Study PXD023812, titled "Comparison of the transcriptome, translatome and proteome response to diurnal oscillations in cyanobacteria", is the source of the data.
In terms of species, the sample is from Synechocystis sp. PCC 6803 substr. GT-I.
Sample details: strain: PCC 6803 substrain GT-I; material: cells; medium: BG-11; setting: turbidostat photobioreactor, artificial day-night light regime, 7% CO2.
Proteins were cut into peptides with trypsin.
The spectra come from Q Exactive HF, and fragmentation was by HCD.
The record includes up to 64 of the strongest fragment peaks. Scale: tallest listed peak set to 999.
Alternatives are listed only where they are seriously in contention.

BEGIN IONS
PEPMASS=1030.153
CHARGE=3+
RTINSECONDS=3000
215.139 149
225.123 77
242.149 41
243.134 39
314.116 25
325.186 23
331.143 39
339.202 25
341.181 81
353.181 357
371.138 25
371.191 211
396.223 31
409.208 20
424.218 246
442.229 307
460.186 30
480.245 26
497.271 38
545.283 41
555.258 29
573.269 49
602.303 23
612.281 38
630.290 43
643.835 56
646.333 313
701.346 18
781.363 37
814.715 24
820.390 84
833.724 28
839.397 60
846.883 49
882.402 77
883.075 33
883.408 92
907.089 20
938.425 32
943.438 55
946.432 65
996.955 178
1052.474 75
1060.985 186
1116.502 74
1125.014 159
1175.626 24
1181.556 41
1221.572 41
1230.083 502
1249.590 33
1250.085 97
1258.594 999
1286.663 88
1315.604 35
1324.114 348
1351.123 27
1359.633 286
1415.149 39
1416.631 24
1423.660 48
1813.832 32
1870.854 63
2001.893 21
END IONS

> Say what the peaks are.
545.283 -> y4; 646.333 -> y5; 1286.663 -> y11; 643.835 -> y11++; 701.346 -> y12++; 781.363 -> y13++; 846.883 -> y14++; 882.402 -> y15++; 946.432 -> y16++; 996.955 -> y17++; 1060.985 -> y18++; 1125.014 -> y19++; 1181.556 -> y20++; 1230.083 -> y21++; 1258.594 -> y22++; 1324.114 -> y23++; 1359.633 -> y24++; 1423.660 -> y25++; 243.134 -> b2; 371.191 -> b3; 442.229 -> b4; 573.269 -> b5; 630.290 -> b6; 1052.474 -> y18-NH3++; 1116.502 -> y19-NH3++; 1221.572 -> y21-NH3++; 1249.590 -> y22-H2O++; 1250.085 -> y22-NH3++; 1315.604 -> y23-NH3++; 1351.123 -> y24-NH3++; 1415.149 -> y25-NH3++; 225.123 -> b2-H2O; 353.181 -> b3-H2O; 424.218 -> b4-H2O; 555.258 -> b5-H2O; 612.281 -> b6-H2O; 215.139 -> a2; 242.149 -> IQ internal; 331.143 -> QAM internal; 339.202 -> PLQ internal; 396.223 -> GPLQ internal; 460.186 -> C[+57.0215]DLA internal

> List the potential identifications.
  EIQAMGPLQQTQAMC[+57.0215]DLANRADTPLC[+57.0215]R - confident